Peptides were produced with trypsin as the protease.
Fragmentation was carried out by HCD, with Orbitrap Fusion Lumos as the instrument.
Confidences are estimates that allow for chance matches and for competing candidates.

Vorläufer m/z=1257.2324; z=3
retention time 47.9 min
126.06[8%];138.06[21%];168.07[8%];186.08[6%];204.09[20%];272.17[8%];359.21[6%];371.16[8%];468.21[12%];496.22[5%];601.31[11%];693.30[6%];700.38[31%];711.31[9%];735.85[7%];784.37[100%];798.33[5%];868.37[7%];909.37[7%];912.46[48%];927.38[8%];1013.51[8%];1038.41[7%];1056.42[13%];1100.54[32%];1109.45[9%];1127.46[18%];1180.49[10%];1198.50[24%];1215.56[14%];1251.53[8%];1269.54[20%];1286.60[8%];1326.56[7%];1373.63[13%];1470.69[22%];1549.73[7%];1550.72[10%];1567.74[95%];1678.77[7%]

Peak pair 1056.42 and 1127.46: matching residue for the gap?
Peak-to-peak difference 71.04; matches alanine (A), residue mass 71.04.

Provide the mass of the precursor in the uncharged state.
3768.675 Da, calculated as (m/z − 1.00728) × 3.

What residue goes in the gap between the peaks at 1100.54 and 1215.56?
The gap comes to 115.02. The residue that fits is aspartate (D), residue mass 115.03.

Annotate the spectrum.
272.17: y_2; 359.21: y_3; 371.16: int(PSAD); 468.21: int(PPSAD); 496.22: b_5; 601.31: y_5; 693.30: b_8-18; 700.38: y_6; 711.31: b_8; 735.85: y_14^2+; 784.37: y_15^2+; 798.33: b_9; 909.37: b_10-18; 912.46: y_8; 927.38: b_10; 1013.51: y_9; 1038.41: b_11-18; 1056.42: b_11; 1100.54: y_10; 1109.45: b_12-18; 1127.46: b_12; 1180.49: b_13-18; 1198.50: b_13; 1215.56: y_11; 1269.54: b_14; 1286.60: y_12; 1326.56: b_15; 1373.63: y_13; 1470.69: y_14; 1549.73: y_15-18; 1550.72: y_15-17; 1567.74: y_15; 1678.77: y_16-17

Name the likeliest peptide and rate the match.
EGAHTSGASEEAAAGSSESGSTLQPPSADSTPDVNQSPR
Probability correct: 0.99